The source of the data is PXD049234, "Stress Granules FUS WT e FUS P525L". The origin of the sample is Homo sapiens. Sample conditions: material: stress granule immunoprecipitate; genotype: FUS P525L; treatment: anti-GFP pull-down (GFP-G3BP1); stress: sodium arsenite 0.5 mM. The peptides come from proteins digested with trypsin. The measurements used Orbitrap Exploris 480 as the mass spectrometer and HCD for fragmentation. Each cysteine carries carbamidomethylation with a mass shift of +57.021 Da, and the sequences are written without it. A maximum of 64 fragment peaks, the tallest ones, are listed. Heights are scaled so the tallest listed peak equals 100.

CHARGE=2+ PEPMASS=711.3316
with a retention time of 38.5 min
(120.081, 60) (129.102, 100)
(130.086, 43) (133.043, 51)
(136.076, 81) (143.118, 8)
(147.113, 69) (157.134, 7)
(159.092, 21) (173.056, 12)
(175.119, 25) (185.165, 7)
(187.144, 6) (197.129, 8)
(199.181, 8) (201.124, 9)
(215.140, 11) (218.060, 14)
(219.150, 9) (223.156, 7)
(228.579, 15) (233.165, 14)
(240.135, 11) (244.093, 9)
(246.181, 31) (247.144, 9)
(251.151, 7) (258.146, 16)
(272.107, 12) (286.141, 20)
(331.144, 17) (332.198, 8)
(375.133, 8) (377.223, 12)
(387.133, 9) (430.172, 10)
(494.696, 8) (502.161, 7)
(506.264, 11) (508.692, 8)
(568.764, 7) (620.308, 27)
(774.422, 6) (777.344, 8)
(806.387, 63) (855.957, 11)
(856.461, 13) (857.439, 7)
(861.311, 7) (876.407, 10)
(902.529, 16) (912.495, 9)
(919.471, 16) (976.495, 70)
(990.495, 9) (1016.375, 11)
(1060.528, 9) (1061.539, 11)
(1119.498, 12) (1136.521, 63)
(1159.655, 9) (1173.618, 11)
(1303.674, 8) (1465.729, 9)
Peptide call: DGLCGLWNEMVK
Probability correct: 0.99
Other candidates: none in contention
Molecular formula: C61H96N16O19S2
Calculated mass: 1420.6479 Da
Error: +0.5 ppm
Backbone bonds with an ion: 10 of 11
Stretches of unproven order: D1-G2
Fragment matches:
ion	m/z
y1 +K	147.113
y2 +V	246.181
y3 +M	377.223
y4 +E	506.264
y5 +N	620.308
y6 +W	806.387
y7 +L	919.471
y8 +G	976.495
y9 +C	1136.521
y9++	568.764
b2 +DG	173.056
b3 +L	286.141
y1-H2O	129.102
y1-NH3	130.086
y9-NH3	1119.498
a3	258.146
int. CG	218.060
int. NE	244.093
int. GLC	331.144
int. NEM	375.133
int. WNE	430.172
C(cam) immonium	133.043
W immonium	159.092